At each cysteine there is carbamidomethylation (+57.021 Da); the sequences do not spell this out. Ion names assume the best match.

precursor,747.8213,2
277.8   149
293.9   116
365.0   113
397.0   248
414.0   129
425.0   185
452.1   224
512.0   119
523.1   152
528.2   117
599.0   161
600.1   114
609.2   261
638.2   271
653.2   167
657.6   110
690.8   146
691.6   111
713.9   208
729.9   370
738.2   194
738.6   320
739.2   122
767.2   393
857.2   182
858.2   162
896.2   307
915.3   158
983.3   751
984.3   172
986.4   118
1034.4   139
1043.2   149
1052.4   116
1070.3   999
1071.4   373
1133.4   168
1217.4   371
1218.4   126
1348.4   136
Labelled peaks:
293.9: y2
365.0: y3
452.1: y4
523.1: y5
638.2: y6
767.2: y7
896.2: y8
983.3: y9
1070.3: y10
1217.4: y11
609.2: y11^2+
690.8: y12^2+
277.8: b3
425.0: b4
512.0: b5
599.0: b6
857.2: b8
1043.2: b10
1348.4: b13
1052.4: y10-H2O
397.0: a4
738.6: precursor-H2O^2+
984.3: y9 iso1
1071.4: y10 iso1
1218.4: y11 iso1
Match: GGYFSSEEDASAFK
Assignment confidence: 99%
Close rivals: none
Elemental formula: C66H91N15O25
Calculated mass: 1493.6311 Da
Share of listed intensity explained: 73%
Cleavages seen: 12 of 13
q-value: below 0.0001
Order not shown by the fragments: none

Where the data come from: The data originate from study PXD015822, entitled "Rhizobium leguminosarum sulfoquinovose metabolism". The analysed material came from Rhizobium cf. leguminosarum. The sample: material: whole cell lysate; treatment: sulfoquinovose. Digested with trypsin. Instrument: LTQ Orbitrap Elite (fragmentation by CID). Fragments were measured at unit resolution, so match them within 0.5 m/z.